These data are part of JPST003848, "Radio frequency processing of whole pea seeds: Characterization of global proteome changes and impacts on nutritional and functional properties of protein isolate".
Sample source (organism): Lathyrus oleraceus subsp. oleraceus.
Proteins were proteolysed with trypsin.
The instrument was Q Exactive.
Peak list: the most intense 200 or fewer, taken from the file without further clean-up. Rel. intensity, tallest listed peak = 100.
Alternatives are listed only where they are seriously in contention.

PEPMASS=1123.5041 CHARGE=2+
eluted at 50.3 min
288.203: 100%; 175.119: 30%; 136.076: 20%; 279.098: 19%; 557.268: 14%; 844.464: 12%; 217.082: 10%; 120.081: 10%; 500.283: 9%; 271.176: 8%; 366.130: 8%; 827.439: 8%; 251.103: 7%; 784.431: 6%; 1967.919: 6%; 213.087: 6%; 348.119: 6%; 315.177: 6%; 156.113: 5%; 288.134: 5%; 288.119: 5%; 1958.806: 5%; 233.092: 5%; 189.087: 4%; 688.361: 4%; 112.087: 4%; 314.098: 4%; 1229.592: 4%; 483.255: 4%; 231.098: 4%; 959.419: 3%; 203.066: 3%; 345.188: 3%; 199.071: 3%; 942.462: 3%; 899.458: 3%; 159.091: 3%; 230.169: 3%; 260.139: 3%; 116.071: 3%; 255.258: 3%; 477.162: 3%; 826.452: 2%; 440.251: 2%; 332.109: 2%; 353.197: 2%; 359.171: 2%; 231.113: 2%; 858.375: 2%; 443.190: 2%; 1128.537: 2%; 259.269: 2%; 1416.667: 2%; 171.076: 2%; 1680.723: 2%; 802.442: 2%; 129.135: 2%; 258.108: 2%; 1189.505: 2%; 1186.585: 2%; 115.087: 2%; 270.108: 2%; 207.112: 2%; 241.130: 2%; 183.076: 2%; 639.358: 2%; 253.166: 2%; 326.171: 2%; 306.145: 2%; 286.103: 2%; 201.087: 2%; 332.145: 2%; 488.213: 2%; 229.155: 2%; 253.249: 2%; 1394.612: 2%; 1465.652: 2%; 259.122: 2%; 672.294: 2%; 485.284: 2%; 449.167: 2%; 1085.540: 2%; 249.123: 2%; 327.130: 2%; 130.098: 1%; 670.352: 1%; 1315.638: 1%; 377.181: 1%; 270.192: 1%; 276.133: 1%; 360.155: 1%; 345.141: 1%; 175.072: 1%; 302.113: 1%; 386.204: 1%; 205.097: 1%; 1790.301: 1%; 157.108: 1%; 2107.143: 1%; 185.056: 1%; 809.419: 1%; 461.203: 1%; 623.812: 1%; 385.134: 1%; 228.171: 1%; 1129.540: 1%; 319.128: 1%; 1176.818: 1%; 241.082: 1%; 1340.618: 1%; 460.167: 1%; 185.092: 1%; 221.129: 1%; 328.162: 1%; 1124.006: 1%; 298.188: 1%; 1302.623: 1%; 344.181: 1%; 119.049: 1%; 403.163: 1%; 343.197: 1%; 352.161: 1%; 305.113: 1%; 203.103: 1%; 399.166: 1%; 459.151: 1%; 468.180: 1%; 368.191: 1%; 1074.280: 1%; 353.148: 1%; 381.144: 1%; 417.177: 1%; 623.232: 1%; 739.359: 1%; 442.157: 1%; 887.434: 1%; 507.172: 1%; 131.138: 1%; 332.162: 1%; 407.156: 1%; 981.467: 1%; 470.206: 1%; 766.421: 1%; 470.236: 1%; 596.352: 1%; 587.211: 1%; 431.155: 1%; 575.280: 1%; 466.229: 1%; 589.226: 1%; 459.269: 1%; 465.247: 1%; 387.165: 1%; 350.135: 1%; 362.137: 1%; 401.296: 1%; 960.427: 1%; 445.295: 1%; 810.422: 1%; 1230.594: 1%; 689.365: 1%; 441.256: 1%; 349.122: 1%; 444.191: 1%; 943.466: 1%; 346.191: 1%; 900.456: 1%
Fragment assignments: 175.119 y(1), 288.203 y(2), 500.283 y(4), 844.464 y(7), 623.812 y(10)^2, 1967.919 y(17), 279.098 b(2), 366.130 b(3), 623.232 b(6), 1958.806 b(17), 157.108 y(1)-H2O, 270.192 y(2)-H2O, 271.176 y(2)-NH3, 386.204 y(3)-NH3, 483.255 y(4)-NH3, 639.358 y(5)-NH3, 826.452 y(7)-H2O, 827.439 y(7)-NH3, 942.462 y(8)-NH3, 1128.537 y(9)-NH3, 1229.592 y(10)-NH3, 348.119 b(3)-H2O, 477.162 b(4)-H2O, 251.103 a(2), 171.076 int ST-H2O, 175.072 int DS-CO, 183.076 int EA-H2O, 185.056 int DS-H2O, 185.092 int PD-CO, 189.087 int ST, 199.071 int SE-H2O, 201.087 int EA, 203.066 int DS, 203.103 int TE-CO, 205.097 int GF, 213.087 int PD, 217.082 int SE, 221.129 int FT-CO, 231.098 int TE, 231.113 int FT-H2O, 249.123 int FT, 258.108 int EAG, 260.139 int TW-CO, 270.108 int SEA-H2O, 276.133 int AGF, 288.119 int SEA, 288.134 int TW, 302.113 int WD, 306.145 int GFT, 314.098 int DSE-H2O, 326.171 int PDL, 332.109 int DSE, 332.145 int TET, 345.141 int SEAG, 345.188 int STR, 377.181 int AGFT, 399.166 int ETW-H2O, 403.163 int TWD, 417.177 int ETW, 470.236 int TRPD, 112.087 imm. R-NH3, 120.081 imm. F, 136.076 imm. Y, 159.091 imm. W, 129.135 reporter ion, 131.138 reporter ion, 346.191 int STR iso1, 349.122 b(3)-H2O iso1, 943.466 y(8)-NH3 iso1, 1129.540 y(9)-NH3 iso1, 1230.594 y(10)-NH3 iso1
Peptide call: YDSEAGFTETWDSTRPDLR (prob. 90%)
Modified residues: none; Molecular formula: C97H140N26O36; Calculated mass: 2244.9924 Da; Precursor error: +0.6 ppm; Protein: Cupin type-1 domain-containing protein (KIW84_032049, A0A9D4XTC5); Location: 51-69; Protein's organism: Pisum sativum